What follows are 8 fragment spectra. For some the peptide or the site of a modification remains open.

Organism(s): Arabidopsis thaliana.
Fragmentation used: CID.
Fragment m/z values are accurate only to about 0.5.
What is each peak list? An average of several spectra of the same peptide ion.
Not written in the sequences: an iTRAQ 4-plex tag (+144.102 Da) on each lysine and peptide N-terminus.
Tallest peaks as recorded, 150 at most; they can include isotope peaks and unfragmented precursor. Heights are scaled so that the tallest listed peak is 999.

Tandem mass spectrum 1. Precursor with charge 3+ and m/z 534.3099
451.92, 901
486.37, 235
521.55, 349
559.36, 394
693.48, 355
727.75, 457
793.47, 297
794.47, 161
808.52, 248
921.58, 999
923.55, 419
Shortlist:
1) QLVNHGHILVNGR | 60%
2) anything else | 40%
Peak annotations:
ion	m/z
y7	808.52
b6	793.47
b6 13C	794.47

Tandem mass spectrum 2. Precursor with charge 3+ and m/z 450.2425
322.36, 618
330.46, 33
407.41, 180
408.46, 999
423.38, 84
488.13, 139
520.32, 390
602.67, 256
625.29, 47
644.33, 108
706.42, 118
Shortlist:
1) VYLWHETTR | 90%
Peak annotations:
ion	m/z
y5 2+	322.36
b2	407.41
b3	520.32
b4	706.42
y5-H2O	625.29

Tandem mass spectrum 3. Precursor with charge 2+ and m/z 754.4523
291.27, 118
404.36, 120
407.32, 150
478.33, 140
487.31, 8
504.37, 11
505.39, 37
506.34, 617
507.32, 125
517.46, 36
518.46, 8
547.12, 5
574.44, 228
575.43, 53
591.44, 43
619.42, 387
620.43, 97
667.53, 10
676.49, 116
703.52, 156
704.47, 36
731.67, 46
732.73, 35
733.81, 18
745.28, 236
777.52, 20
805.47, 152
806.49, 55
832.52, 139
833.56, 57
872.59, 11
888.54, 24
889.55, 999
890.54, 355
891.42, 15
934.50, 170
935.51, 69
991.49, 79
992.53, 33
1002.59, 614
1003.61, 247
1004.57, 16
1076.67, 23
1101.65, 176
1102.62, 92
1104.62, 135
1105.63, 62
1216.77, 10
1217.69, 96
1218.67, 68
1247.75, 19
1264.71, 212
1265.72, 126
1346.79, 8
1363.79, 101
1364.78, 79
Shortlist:
1) VYVIGEEGILK | 99%
Peak annotations:
ion	m/z
y1	291.27
y2	404.36
y3	517.46
y4	574.44
y5	703.52
y6	832.52
y7	889.55
y8	1002.59
y9	1101.65
y10	1264.71
b2	407.32
b3	506.34
b4	619.42
b5	676.49
b6	805.47
b7	934.50
b8	991.49
b9	1104.62
b10	1217.69
y10-NH3	1247.75
a3	478.33
a4	591.44
a9	1076.67
parent-H2O 2+	745.28
b3 13C	507.32
y3 13C	518.46
y4 13C	575.43
b4 13C	620.43
y5 13C	704.47
b6 13C	806.49
y6 13C	833.56
y7 13C	890.54
b7 13C	935.51
b8 13C	992.53
y8 13C	1003.61
y9 13C	1102.62
b9 13C	1105.63
b10 13C	1218.67
y10 13C	1265.72

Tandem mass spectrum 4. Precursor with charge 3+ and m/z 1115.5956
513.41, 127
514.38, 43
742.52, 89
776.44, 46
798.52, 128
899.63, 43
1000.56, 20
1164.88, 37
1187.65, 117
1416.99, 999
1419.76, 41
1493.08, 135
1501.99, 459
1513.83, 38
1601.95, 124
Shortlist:
1) VVGIDLGTTNSAVAAMEGGKPTIVTNAEGQR | 60%
2) anything else | 40%
Peak annotations:
ion	m/z
y27 2+	1416.99
y29 2+	1501.99
b4	513.41
b7	798.52
b8	899.63
b9	1000.56
b15	1513.83
y22-NH3 2+	1164.88
y22-H2O 3+	776.44
b27-H2O 2+	1419.76
y29-H2O 2+ or b28 2+	1493.08
b4 13C	514.38

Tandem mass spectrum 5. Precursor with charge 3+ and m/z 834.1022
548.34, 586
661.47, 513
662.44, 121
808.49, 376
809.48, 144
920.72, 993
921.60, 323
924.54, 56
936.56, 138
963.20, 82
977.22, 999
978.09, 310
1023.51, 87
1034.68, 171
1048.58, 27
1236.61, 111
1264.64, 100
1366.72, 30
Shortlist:
1) LGEHNIDVLEGNEQFIN(+0.98)AAK | 90%
Peak annotations:
ion	m/z
y4	548.34
y5	661.47
y7	936.56
y10	1236.61
b10	1264.64
b15 2+	920.72
b16 2+	977.22
b17 2+	1034.68
y8-NH3	1048.58
y6 or b6	808.49
y5 13C	662.44

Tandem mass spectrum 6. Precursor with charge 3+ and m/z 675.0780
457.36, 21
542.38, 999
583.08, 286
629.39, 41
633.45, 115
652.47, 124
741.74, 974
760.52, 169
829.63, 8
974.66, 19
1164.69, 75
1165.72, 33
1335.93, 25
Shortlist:
1) IAQIIGPVLDVAFPPGK | 90%
Peak annotations:
ion	m/z
y4	542.38
y6	760.52
y8	974.66
b3	457.36
b10	1164.69
b10 2+	583.08
b13 2+	741.74
y11-H2O 2+	633.45
b10 13C	1165.72

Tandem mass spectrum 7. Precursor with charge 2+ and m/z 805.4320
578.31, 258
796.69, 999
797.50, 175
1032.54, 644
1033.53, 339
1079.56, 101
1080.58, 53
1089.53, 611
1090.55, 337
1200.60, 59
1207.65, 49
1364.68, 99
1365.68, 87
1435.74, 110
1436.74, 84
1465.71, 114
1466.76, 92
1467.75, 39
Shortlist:
1) TFQGPPHGIQVER | 99%
Peak annotations:
ion	m/z
y9	1032.54
y10	1089.53
y12	1364.68
b4	578.31
b9	1079.56
b10	1207.65
b12	1435.74
y11-NH3	1200.60
parent-H2O 2+	796.69
y9 13C	1033.53
b9 13C	1080.58
y10 13C	1090.55
y12 13C	1365.68
b12 13C	1436.74

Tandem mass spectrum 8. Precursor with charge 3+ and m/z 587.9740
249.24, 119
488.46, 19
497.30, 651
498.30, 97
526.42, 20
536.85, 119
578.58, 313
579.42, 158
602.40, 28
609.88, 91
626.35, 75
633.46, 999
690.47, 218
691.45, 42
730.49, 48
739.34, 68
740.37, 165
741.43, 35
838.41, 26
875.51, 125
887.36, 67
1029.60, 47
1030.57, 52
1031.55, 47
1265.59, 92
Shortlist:
1) VALVYGQM(+15.99)NEPPGAR | 90%
Peak annotations:
ion	m/z
y5	497.30
y5 2+	249.24
y6	626.35
y7	740.37
y8	887.36
y10 2+	536.85
b5	690.47
b7	875.51
b10	1265.59
b10 2+	633.46
b12 2+	730.49
y5 13C	498.30
b5 13C	691.45
y7 13C	741.43